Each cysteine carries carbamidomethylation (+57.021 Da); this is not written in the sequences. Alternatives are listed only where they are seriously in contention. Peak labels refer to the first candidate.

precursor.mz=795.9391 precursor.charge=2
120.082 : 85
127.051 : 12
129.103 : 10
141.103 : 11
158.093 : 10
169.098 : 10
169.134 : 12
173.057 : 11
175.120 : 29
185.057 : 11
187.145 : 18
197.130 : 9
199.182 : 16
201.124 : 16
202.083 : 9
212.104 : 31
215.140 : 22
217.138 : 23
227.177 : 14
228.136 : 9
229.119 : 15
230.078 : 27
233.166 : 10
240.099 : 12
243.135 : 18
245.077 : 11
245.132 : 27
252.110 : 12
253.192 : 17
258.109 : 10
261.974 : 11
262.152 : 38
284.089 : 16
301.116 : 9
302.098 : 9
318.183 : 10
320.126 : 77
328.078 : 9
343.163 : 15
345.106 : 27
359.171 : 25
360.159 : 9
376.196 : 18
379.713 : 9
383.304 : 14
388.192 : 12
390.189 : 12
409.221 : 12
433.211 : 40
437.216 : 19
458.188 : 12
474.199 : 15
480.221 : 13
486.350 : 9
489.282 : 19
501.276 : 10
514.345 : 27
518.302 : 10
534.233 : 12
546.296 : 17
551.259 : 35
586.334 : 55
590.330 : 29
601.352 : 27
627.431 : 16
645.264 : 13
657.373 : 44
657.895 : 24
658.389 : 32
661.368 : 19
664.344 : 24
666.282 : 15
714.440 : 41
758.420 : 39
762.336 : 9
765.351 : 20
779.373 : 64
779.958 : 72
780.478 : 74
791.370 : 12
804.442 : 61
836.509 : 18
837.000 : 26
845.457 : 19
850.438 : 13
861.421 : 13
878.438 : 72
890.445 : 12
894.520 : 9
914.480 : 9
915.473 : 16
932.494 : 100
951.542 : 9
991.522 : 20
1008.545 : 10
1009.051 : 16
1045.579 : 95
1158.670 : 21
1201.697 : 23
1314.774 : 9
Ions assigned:
175.12	y1 +R
489.28	y5
586.33	y6 +P
657.37	y7 +A
804.44	y8 +F
932.49	y9 +Q
1045.58	y10 +L
1158.67	y11 +L
173.06	b2 +DG
320.13	b3 +F
433.21	b4 +L
546.30	b5 +L
158.09	y1-17
915.47	y9-17
518.30	a5
228.14	internal AGV
318.18	internal GFL
120.08	imm. F
Best candidate: DGFLLLQFAPSAGVR, 0.99
Modified residues: none; Share of listed intensity explained: 31%; Neutral mass: 1589.864 Da

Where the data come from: The sample is from Arabidopsis thaliana. Experimental condition: strain: Col-0; genotype: wild type; material: seedlings (cotyledons); treatment: lincomycin; time: 6 days after sowing; extract: soluble protein fraction. Enzymatic digestion was performed using trypsin. Instrument of acquisition: Q Exactive.